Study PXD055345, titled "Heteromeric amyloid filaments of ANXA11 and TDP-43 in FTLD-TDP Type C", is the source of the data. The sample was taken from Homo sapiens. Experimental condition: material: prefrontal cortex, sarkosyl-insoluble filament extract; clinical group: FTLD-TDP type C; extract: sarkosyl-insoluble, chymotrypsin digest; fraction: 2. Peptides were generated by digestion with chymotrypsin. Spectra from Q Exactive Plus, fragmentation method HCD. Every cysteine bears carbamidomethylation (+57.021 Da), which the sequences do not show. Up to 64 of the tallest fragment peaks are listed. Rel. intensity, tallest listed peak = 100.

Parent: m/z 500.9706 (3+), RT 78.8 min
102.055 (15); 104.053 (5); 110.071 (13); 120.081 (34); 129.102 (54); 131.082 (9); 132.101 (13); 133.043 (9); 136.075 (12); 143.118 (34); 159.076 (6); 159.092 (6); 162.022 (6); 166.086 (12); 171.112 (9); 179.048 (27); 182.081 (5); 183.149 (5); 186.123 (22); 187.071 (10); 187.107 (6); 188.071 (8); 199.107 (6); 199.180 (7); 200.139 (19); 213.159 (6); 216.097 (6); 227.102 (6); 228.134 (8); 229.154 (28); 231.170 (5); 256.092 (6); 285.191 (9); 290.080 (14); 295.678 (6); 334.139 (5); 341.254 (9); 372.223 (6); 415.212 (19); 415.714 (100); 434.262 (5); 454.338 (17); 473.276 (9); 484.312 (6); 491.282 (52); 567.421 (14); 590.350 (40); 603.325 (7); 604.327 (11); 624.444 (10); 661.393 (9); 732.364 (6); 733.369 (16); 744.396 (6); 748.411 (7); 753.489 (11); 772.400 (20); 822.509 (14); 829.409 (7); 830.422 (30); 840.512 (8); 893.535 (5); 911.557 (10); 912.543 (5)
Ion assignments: y1 +L 132.101, y4 +KSS 434.262, y5 +G 491.282, y6 +V 590.350, y6^2+ 295.678, y7 +A 661.393, y8 +S 748.411, b3 +KLV 341.254, b4 +L 454.338, b5 +L 567.421, b6 +G 624.444, b7 +E 753.489, b8 +S 840.512, b9 +A 911.557, y5-18 473.276, b8-18 822.509, b9-18 893.535, int(AVG) 228.134, int(VGK) 285.191, int(VGKS) 372.223, Imm-E 102.055
Potential peptides:
1) KLVLLGESAVGKSSL (prob. 0.99)
PTMs: none
Molecular formula: C67H121N17O21
Share of listed intensity explained: 30%
Backbone bonds with an ion: 10 of 14
Neutral mass: 1499.890 Da
Order taken from the database: K1-V3, K12-S14